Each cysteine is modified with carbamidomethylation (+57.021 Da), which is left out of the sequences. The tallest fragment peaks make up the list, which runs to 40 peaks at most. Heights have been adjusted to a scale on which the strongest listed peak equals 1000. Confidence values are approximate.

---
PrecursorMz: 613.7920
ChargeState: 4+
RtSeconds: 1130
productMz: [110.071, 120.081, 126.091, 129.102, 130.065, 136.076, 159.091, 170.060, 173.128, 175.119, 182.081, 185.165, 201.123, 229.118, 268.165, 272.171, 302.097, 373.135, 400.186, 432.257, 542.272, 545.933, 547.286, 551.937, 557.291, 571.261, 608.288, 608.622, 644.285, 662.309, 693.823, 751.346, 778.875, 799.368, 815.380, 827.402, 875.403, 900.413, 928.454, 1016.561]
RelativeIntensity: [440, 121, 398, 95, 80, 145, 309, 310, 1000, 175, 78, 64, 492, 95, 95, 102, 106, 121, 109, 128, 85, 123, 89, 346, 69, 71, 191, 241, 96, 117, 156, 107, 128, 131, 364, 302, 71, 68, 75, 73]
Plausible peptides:
1. SLDEGAIHPWSHGHTK[+42.0106]DYFGR (0.90)
Modified residues: acetylation on K16
Elemental formula: C110H154N32O33
Share of listed intensity explained: 60%
Protein's organism: Streptomyces coelicolor
Observed mass: 2451.139 Da
Labelled peaks:
a2 173.128
b2 201.123
H immonium 110.071
K(ac)-NH3 immonium 126.091
y13++ 815.380
W immonium 159.091
y6 827.402
y1 175.119
Y immonium 136.076
int. DEGA 373.135
F immonium 120.081
y19+++ 751.346
int. DEG 302.097
int. LD 229.118
y4 542.272
y7 928.454
y14-NH3++ 875.403

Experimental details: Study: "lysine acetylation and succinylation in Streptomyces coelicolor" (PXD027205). Sample origin: Streptomyces coelicolor. The sample: strain: M145; material: mycelium cells; medium: TSB with 50 mM glucose; time: log phase, 2 days. The digest was prepared with trypsin. Tandem mass spectra were obtained on Q Exactive HF-X by means of HCD fragmentation.